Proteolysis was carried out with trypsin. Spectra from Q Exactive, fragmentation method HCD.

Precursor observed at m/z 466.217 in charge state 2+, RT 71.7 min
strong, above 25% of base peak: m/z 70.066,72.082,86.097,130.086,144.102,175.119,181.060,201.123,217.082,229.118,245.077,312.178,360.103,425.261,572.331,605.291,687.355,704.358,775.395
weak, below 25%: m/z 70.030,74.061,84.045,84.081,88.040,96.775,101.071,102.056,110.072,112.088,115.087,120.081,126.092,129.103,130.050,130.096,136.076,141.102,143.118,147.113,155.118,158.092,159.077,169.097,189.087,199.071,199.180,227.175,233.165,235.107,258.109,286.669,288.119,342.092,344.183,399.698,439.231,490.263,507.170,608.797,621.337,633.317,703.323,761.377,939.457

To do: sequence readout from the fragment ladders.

Precursor m/z 466.217 at 2+ works out to 930.419 Da neutral mass.

The y series goes from the C-terminus, and its starting value is water plus a proton (19.018):
y1 175.119: +156.101 = R
y2 312.178: +137.059 = H
y3 425.261: +113.083 = L/I
y4 572.331: +147.070 = F
y5 687.355: +115.024 = D
Last y ion to whole peptide (MH+): 244.07 = a gap that could be D + E, or M(+15.99) + P

b ions: N-terminus first, starting mass one proton (1.007):
b2 245.077: +244.070 = a gap that could be D + E, or M(+15.99) + P
b3 360.103: +115.026 = D
b4 507.170: +147.067 = F
The last b ion falls 406.25 short of MH+ minus water, which corresponds to a gap of unknown composition

What the steps support is <244.070>DFLHR; they leave the rest open. Leu and Ile weigh the same, so both are written L.

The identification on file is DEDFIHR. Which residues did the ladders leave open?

244.070 Da is DE, whose residues add up to 244.070.
Total: 930.420 Da calculated, 930.419 Da from the precursor.

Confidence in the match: 99%
Annotated peaks: imm. E-H2O 84.045, imm. L/I 86.097, a1 88.040, imm. E 102.056, imm. H 110.072, imm. R-NH3 112.088, imm. F 120.081, y1-NH3 158.092, y1 175.119, a2 217.082, b2 245.077, y4++ 286.669, y2 312.178, b3-H2O 342.092, y5++ 344.183, b3 360.103, y6-H2O++ 399.698, y3 425.261, b4 507.170, y4 572.331, y5 687.355